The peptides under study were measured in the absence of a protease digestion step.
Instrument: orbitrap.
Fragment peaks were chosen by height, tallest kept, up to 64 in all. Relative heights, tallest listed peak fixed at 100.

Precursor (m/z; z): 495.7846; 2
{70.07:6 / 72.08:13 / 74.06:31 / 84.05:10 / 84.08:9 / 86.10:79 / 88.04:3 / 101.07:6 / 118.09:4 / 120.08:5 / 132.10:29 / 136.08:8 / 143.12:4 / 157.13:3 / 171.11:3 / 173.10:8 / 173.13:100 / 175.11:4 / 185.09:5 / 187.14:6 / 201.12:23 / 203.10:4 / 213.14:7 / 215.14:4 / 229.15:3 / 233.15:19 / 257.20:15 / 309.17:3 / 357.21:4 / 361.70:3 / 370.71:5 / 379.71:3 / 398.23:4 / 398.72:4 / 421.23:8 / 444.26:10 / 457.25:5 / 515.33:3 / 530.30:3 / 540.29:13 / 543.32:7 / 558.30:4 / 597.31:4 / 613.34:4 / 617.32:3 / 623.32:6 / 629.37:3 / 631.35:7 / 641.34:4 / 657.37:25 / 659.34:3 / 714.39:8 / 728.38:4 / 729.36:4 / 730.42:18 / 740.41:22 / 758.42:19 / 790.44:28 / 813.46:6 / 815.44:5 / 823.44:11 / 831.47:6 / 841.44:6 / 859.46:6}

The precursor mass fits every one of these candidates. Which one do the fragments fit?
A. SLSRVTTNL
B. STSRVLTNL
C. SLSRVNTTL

Option C. Series b and y, matched ions: 6 for A, 2 for B and 10 for C.

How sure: 99%
Labelled peaks: 72.08 V immonium; 74.06 T immonium; 86.10 L/I immonium; 132.10 y1; 173.13 a2; 175.11 TT-CO internal; 185.09 TT-H2O internal; 201.12 b2; 203.10 TT internal; 215.14 y2-H2O; 233.15 y2; 370.71 b7-H2O 2+; 379.71 b7 2+; 421.23 b8-H2O 2+; 444.26 b4; 457.25 SRVN internal; 543.32 b5; 657.37 b6; 730.42 a7; 740.41 b7-H2O; 758.42 b7; 790.44 y7; 831.47 a8; 859.46 b8